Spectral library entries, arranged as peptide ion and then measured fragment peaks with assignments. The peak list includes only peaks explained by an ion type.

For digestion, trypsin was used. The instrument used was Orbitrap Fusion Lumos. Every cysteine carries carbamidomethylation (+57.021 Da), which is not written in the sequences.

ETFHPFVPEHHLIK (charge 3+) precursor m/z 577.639
110.071  659 (Imm-H)
120.081  205 (Imm-F)
129.102  221 (y1-H2O)
130.086  195 (y1-NH3)
147.113  248 (y1)
213.086  69 (b2-H2O)
217.133  192 (int(PF-CO))
245.128  306 (int(PF))
251.150  73 (int(HL))
257.140  91 (int(FH-CO))
260.196  72 (y2)
275.126  55 (int(HH))
285.134  155 (int(FH))
324.203  79 (y5++)
344.197  75 (int(PFV))
373.282  89 (y3)
487.230  104 (a4)
497.214  267 (b4-H2O)
501.218  67 (int(PEHH))
510.338  156 (y4)
515.226  224 (b4)
594.269  61 (b5-H2O)
647.397  184 (y5)
727.384  243 (int(PEHHLI))
741.334  246 (b6-H2O)
759.346  87 (b6)
840.402  160 (b7-H2O)
858.413  139 (b7)
873.495  999 (y7)
972.565  67 (y8)
1216.686  188 (y10)
1340.631  99 (b11-H2O)
Conf.: firm

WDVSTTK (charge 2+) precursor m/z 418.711
129.102  235 (y1-H2O)
130.086  160 (y1-NH3)
147.113  265 (y1)
159.092  999 (Imm-W)
187.108  133 (int(VS))
215.103  108 (int(DV))
230.150  95 (y2-H2O)
248.160  348 (y2)
302.114  63 (b2)
349.207  214 (y3)
436.240  425 (y4)
535.308  320 (y5)
632.325  57 (y6-H2O)
650.335  704 (y6)
Conf.: firm

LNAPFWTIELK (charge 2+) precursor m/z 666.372
120.081  62 (Imm-F)
129.102  49 (y1-H2O)
130.086  51 (y1-NH3)
141.102  55 (int(AP-CO))
147.113  112 (y1)
159.091  49 (Imm-W)
169.097  44 (int(AP))
200.139  88 (a2)
211.107  160 (b2-NH3)
217.133  145 (int(PF-CO))
228.134  846 (b2)
245.128  130 (int(PF))
260.196  116 (y2)
299.170  172 (b3)
371.229  77 (y3-H2O)
389.236  58 (y3)
431.207  77 (int(PFW))
502.325  81 (y4)
530.264  51 (int(WTIE))
532.255  130 (int(PFWT))
603.372  232 (y5)
645.341  46 (int(PFWTI))
774.380  158 (int(PFWTIE))
789.448  405 (y6)
936.519  307 (y7)
1033.570  999 (y8)
1104.608  184 (y9)
1218.646  64 (y10)
Conf.: firm

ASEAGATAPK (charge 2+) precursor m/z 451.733
102.055  388 (Imm-E)
129.102  838 (y1-H2O)
131.081  331 (a2)
141.066  200 (b2-H2O)
147.113  251 (y1)
159.076  309 (b2)
226.155  141 (y2-H2O)
244.165  999 (y2)
270.107  269 (b3-H2O)
288.119  127 (b3)
315.203  221 (y3)
416.249  220 (y4)
544.308  602 (y6)
615.348  726 (y7)
726.376  130 (y8-H2O)
744.385  336 (y8)
Conf.: firm